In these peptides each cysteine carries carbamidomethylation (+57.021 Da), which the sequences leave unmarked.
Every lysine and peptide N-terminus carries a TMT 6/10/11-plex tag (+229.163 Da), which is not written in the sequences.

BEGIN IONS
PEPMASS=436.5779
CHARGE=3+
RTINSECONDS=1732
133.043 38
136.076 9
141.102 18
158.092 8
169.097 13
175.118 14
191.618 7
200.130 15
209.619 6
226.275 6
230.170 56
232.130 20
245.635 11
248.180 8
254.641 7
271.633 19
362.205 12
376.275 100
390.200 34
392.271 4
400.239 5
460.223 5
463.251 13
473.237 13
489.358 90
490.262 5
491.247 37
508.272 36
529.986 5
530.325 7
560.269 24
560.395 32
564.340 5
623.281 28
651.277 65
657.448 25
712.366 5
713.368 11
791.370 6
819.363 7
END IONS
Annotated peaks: [(376.275, "y1 +K"), (489.358, "y2 +L"), (560.395, "y3 +A"), (657.448, "y4 +P"), (390.200, "b1 +C"), (491.247, "b2 +T"), (651.277, "b3 +C"), (819.363, "b5 +PA"), (473.237, "b2-H2O"), (362.205, "a1"), (463.251, "a2"), (623.281, "a3"), (791.370, "a5"), (141.102, "int PA-CO"), (169.097, "int PA"), (133.043, "C(cam) immonium"), (230.170, "intact tag")]
Interpretation: CTCPALK (confidence 0.99)
Modified residues: only the fixed ones
Formula: C50[13C]8H100N12[15N]2O15S2
Precursor mass error: -1.9 ppm
Explained intensity: 71%
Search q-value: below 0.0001
Protein match: Chromodomain-helicase-DNA-binding protein 4 (CHD4, Q14839)
Location: 493-499
Taxon: Homo sapiens
Precursor neutral mass: 1306.712 Da
Order taken from the database: none

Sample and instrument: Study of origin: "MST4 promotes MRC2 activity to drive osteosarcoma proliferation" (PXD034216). The biological material was derived from Homo sapiens. Sample details: strain: SaOS-2; material: osteosarcoma cells; tmt mix: MST4 overexpression and empty vector control, three replicates each. The protein sample was treated with trypsin for digestion. Spectra from Orbitrap Fusion, fragmentation method HCD.